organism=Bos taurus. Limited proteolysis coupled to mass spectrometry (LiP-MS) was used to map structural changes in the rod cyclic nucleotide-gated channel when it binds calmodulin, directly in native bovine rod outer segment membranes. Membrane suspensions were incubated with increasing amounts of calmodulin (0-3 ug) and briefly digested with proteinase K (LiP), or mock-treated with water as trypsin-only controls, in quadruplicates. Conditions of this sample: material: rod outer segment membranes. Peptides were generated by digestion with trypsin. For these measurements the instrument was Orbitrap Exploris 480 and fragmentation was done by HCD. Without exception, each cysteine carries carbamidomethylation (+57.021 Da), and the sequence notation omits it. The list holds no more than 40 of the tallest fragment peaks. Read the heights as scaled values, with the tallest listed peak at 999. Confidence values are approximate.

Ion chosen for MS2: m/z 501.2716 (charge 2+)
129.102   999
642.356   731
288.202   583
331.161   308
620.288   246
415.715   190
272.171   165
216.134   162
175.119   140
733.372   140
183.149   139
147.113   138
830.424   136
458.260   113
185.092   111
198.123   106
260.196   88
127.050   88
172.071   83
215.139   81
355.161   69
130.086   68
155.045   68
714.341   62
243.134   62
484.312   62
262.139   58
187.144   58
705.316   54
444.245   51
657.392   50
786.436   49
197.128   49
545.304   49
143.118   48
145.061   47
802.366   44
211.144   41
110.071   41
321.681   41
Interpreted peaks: 127.050 = b2-H2O, 145.061 = b2, 175.119 = y1, 288.202 = y2, 321.681 = y6 2+, 355.161 = internal-PAAD, 545.304 = y5, 642.356 = y6, 714.341 = b8
Peptide call: SGSKPAADIR
Reliability: 0.99
Not ruled out: none close
Elemental formula: C41H72N14O15
Calculated mass: 1000.5302 Da
Error: -1.5 ppm
Intensity explained: 31%
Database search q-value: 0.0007
Source protein: Cell adhesion molecule 2 (CADM2, F1MEW6)
Precursor neutral mass: 1000.529 Da
Cleavage: one end was not made by the enzyme